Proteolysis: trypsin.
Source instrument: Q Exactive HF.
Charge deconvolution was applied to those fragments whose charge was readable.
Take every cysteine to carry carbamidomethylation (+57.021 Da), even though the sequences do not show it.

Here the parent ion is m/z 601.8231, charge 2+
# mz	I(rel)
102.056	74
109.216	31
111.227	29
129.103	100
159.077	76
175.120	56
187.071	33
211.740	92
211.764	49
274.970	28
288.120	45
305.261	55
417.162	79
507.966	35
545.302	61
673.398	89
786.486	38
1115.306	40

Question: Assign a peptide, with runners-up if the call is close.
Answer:
- TGEEIKVEAAR	firm

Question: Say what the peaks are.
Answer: 102.056 = immonium E, 159.077 = b(2), 175.120 = y(1), 187.071 = internal GE, 288.120 = b(3), 417.162 = b(4), 545.302 = y(5), 673.398 = y(6), 786.486 = y(7)

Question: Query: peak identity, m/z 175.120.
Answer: m/z 175.120 is due to y(1), that is, the last residue (R), charge 1+.